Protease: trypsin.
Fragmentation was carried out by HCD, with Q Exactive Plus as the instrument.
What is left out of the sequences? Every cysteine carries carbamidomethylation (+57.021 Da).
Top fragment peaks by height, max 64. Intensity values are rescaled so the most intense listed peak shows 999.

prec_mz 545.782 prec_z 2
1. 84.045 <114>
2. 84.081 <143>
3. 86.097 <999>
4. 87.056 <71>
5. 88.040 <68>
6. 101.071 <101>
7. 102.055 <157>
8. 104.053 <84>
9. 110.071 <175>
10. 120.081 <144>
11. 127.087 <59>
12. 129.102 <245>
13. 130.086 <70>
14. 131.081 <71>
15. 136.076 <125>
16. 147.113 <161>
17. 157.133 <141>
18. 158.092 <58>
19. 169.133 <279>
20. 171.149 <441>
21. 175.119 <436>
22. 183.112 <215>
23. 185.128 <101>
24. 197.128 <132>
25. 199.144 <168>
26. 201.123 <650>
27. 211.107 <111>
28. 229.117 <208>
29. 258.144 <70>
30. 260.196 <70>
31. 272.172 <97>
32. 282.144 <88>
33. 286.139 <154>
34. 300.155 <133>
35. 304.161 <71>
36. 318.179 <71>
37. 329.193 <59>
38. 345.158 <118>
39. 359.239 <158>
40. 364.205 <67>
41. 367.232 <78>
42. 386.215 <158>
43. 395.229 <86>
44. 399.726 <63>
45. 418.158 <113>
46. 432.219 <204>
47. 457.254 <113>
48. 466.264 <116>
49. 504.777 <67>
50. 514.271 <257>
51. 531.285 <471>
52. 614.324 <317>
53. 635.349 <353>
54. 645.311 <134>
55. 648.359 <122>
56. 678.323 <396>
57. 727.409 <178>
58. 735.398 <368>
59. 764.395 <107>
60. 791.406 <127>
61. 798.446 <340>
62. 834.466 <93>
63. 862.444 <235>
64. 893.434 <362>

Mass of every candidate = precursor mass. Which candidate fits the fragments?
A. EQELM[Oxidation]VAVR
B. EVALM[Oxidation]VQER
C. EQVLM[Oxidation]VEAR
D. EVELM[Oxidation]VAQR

B. Match counts for b and y ions: 1 for A, 9 for B, 1 for C and 3 for D.

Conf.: confident, 99%
Peaks accounted for: 175.119 is y1, 304.161 is y2, 432.219 is y3, 531.285 is y4, 678.323 is y5, 791.406 is y6, 862.444 is y7, 229.117 is b2, 300.155 is b3, 158.092 is y1-NH3, 614.324 is y5-CH4SO, 727.409 is y6-CH4SO, 798.446 is y7-CH4SO, 211.107 is b2-H2O, 282.144 is b3-H2O, 395.229 is b4-H2O, 102.055 is a1, 201.123 is a2, 157.133 is internal AL-CO, 185.128 is internal AL, 84.045 is immonium E-H2O, 86.097 is immonium L/I, 101.071 is immonium Q, 104.053 is immonium M